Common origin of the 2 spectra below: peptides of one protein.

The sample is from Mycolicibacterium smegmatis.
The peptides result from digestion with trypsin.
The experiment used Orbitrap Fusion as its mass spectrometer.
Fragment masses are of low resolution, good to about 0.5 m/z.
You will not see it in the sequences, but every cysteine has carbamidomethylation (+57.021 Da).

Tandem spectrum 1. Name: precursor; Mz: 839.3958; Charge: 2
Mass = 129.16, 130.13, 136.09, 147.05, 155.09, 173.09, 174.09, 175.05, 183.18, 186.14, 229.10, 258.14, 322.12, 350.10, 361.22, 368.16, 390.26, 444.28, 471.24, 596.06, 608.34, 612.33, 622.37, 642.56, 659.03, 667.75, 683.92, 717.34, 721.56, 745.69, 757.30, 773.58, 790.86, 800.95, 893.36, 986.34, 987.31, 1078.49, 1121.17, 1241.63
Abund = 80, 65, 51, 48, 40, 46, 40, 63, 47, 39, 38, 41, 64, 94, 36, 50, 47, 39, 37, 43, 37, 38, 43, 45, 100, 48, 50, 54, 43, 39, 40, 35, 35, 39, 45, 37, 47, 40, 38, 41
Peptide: YWLHNGWVTMGGEK
Estimated confidence: 99%
Peak assignments: 129.16 -> y1-H2O, 147.05 -> y1, 322.12 -> a2, 350.10 -> b2, 361.22 -> y7++, 390.26 -> y4, 608.34 -> y11++, 622.37 -> y6, 721.56 -> y7, 1078.49 -> y10

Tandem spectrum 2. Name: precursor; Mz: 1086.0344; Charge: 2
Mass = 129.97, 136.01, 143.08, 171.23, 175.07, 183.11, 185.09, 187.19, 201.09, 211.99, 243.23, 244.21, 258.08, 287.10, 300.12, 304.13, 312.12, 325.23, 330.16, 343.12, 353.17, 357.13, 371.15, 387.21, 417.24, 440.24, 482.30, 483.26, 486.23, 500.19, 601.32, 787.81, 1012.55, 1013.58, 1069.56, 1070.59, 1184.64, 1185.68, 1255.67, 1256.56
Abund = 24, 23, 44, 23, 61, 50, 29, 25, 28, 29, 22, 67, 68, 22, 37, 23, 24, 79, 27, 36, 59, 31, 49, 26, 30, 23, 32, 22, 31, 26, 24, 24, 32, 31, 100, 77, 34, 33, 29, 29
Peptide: EAGIEVTDTADGPQWALIER
Estimated confidence: 99%
Peak assignments: 175.07 -> y1, 183.11 -> b2-H2O, 201.09 -> b2, 258.08 -> b3, 287.10 -> y2-NH3, 304.13 -> y2, 353.17 -> b4-H2O, 371.15 -> b4, 417.24 -> y3, 482.30 -> b5-H2O, 500.19 -> b5, 601.32 -> y5, 1012.55 -> y8, 1069.56 -> y9, 1070.59 -> y9 M+1, 1184.64 -> y10, 1255.67 -> y11, 1256.56 -> b13

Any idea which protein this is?
Cysteine--tRNA ligase (cysS, A0R558).

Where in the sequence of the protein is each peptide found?
YWLHNGWVTMGGEK (263-276), EAGIEVTDTADGPQWALIER (456-475).

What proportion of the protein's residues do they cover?
Coverage = 34/477 residues = 7%.